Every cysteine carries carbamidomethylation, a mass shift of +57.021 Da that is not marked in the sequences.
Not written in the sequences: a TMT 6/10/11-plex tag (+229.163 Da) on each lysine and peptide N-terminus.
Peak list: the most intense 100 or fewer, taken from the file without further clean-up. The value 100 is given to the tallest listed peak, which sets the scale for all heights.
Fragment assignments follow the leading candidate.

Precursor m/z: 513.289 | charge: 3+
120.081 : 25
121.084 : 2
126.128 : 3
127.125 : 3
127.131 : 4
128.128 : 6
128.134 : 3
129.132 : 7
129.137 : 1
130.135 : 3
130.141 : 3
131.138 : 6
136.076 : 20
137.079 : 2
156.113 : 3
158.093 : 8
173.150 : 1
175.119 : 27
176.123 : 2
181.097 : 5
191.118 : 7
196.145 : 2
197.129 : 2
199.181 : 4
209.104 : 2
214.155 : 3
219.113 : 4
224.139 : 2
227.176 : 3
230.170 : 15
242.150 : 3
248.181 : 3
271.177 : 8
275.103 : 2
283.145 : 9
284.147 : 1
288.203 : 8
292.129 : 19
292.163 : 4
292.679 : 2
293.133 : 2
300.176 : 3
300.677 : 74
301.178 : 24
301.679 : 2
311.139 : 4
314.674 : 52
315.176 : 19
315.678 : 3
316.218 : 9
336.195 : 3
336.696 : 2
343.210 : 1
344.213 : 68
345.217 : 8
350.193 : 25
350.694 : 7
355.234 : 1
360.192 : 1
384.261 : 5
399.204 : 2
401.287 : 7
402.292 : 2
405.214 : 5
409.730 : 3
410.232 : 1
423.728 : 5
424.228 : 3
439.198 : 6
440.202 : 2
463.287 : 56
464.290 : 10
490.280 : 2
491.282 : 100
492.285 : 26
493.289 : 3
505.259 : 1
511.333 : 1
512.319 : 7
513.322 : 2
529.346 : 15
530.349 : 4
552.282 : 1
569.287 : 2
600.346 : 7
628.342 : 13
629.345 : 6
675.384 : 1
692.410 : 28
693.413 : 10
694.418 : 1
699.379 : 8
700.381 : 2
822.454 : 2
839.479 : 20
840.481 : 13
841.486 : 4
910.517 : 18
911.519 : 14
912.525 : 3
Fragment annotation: y1 at 175.12, y2 at 288.20, y3 at 401.29, y4 at 529.35, y5 at 692.41, y6 at 839.48, y7 at 910.52, b1 at 344.21, b2 at 491.28, b3 at 628.34, b3²⁺ at 314.67, b4 at 699.38, b4²⁺ at 350.19, b5²⁺ at 423.73, b6²⁺ at 505.26, b7²⁺ at 569.29, y1-NH3 at 158.09, y2-NH3 at 271.18, y3-NH3 at 384.26, y4-H2O at 511.33, y5-NH3 at 675.38, y6-NH3 at 822.45, a1 at 316.22, a2 at 463.29, a3 at 600.35, int. AF-CO at 191.12, int. LL-CO at 199.18, int. HA at 209.10, int. QL-CO at 214.16, int. AF at 219.11, int. LL at 227.18, int. QL at 242.15, int. FY-CO at 283.15, int. YQ at 292.13, int. FY at 311.14, int. QLL at 355.23, int. YQL at 405.21, int. FYQ at 439.20, int. FYQL at 552.28, imm. F at 120.08, imm. Y at 136.08, whole tag at 230.17, reporter ion at 126.13, reporter ion at 127.13, reporter ion at 127.13, reporter ion at 128.13, reporter ion at 128.13, reporter ion at 129.13, reporter ion at 129.14, reporter ion at 130.14, reporter ion at 130.14, reporter ion at 131.14, imm. F 13C at 121.08, imm. Y 13C at 137.08, y1 13C at 176.12, int. FY-CO 13C at 284.15, int. YQ 13C at 293.13, b3²⁺ 13C at 315.18, b3²⁺ 13C2 at 315.68, b1 13C at 345.22, b4²⁺ 13C at 350.69, y3 13C at 402.29, b5²⁺ 13C at 424.23, int. FYQ 13C at 440.20, a2 13C at 464.29, b2 13C at 492.29, b2 13C2 at 493.29, y4 13C at 530.35, b3 13C at 629.35, y5 13C at 693.41, y5 13C2 at 694.42, b4 13C at 700.38, y6 13C at 840.48, y6 13C2 at 841.49, y7 13C at 911.52, y7 13C2 at 912.53
Possible identities:
1) NFHAFYQLLR, probability 99%
PTMs: only the fixed ones
Matched intensity: 84%
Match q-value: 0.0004
From protein: Unconventional myosin-Ig (MYO1G, B0I1T2)
Position in protein: 200-209
Organism: Homo sapiens
Measured neutral mass: 1536.845 Da
Residues whose order the peaks leave open: none

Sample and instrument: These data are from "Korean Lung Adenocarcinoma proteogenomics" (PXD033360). The sample was prepared from Homo sapiens. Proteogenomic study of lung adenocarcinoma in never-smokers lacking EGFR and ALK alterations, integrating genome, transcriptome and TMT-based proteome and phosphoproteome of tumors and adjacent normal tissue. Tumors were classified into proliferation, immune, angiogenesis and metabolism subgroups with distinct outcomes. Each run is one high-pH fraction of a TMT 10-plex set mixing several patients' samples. Conditions of this sample: material: lung tissue; clinical group: never-smoker lung adenocarcinoma without EGFR or ALK alteration; extract: tryptic peptides, high-pH reversed-phase fraction, global proteome; fraction: 2. For digestion, trypsin was used. Acquisition details: instrument Q Exactive, fragmentation HCD.